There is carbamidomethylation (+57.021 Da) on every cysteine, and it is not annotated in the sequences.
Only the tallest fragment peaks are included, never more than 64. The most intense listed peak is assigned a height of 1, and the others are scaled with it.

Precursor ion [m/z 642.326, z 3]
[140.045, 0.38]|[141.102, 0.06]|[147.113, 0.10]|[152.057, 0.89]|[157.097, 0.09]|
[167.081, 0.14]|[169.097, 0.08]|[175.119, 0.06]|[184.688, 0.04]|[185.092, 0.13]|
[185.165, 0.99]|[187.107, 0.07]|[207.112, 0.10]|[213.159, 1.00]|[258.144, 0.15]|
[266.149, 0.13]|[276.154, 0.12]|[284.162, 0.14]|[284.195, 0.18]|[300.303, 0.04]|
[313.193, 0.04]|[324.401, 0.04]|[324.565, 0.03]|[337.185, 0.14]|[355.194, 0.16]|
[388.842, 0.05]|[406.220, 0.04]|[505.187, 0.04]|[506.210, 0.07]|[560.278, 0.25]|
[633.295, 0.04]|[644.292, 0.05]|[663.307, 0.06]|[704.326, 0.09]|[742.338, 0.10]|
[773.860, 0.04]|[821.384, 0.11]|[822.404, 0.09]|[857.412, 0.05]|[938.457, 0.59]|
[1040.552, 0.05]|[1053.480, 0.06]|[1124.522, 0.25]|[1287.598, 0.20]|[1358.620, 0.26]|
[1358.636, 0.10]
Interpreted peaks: {"141.102": "int. AP-CO", "147.113": "y1", "157.097": "int. PS-CO", "167.081": "int. PS-H2O", "169.097": "int. AP", "185.092": "int. PS", "185.165": "a2", "187.107": "int. SV", "213.159": "b2", "258.144": "y2-H2O", "266.149": "int. PSV-H2O", "276.154": "y2", "284.162": "int. PSV", "284.195": "b3", "355.194": "int. APSV", "506.210": "y4", "644.292": "y11²⁺", "663.307": "int. PVHVDD", "742.338": "y6", "821.384": "y15²⁺", "938.457": "y8", "1053.480": "y9", "1124.522": "y10", "1287.598": "y11", "1358.620": "y12"}
Top candidate: VLAPSVAYADPVHVDDEK
Probability: 99%
Modified residues: none
Calculated mass: 1923.9578 Da
Share of listed intensity explained: 67%
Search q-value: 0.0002
Organism: Caenorhabditis elegans
Neutral mass: 1923.956 Da

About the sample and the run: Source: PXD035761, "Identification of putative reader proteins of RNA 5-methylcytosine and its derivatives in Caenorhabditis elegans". The sample material stems from Caenorhabditis elegans. Sample conditions: material: whole worm lysate, RNA bait pulldown; time: gravid adult; medium: NGM plates with E. coli HB101. Enzyme: trypsin. Note that the instrument was Q Exactive. Where isotope peaks gave a fragment's charge, it was converted to its singly charged m/z.